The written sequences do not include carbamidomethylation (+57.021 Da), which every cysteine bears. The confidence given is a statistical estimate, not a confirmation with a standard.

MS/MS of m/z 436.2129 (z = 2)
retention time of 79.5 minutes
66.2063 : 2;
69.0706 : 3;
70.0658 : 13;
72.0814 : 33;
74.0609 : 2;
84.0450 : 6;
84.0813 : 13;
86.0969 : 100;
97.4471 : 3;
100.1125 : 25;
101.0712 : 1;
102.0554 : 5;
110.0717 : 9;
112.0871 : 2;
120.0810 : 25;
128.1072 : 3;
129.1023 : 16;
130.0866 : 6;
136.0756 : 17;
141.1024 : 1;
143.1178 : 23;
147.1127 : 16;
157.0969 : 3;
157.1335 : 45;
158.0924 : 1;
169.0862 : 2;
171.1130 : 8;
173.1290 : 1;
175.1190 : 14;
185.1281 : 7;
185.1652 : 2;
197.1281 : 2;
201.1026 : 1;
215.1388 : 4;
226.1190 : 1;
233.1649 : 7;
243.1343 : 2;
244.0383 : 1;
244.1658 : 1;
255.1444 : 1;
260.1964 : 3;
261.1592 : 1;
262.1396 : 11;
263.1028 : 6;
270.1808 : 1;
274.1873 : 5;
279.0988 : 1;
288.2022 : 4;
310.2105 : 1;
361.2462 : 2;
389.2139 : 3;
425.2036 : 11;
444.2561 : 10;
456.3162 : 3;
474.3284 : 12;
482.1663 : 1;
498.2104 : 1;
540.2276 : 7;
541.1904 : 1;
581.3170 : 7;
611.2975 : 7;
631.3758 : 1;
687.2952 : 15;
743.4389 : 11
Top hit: ALFDYDK (99%)
Modified residues: none
Chemical formula: C41H58N8O13
Precursor error: -1.2 ppm
Backbone bonds with an ion: 5 of 6
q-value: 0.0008
Neutral mass: 870.411 Da
Labelled peaks: 84.0813 Imm-K-NH3 | 86.0969 Imm-L/I | 120.0810 Imm-F | 129.1023 y1-H2O | 130.0866 y1-NH3 | 136.0756 Imm-Y | 147.1127 y1 | 157.1335 a2 | 185.1281 b2 | 233.1649 int(LF-CO) | 261.1592 int(LF) | 262.1396 y2 | 263.1028 int(FD) | 279.0988 int(DY) | 425.2036 y3 | 540.2276 y4 | 541.1904 int(FDYD) | 687.2952 y5

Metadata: The biological material was derived from Mus musculus. Conditions of this sample: material: whole brain lysate immunoprecipitate; treatment: anti-Gαo IP, GDP; dose: 100 µM nucleotide; extract: gel plug in-gel tryptic digest. Proteins were digested with trypsin. Which instrument and fragmentation? Q Exactive Plus and HCD.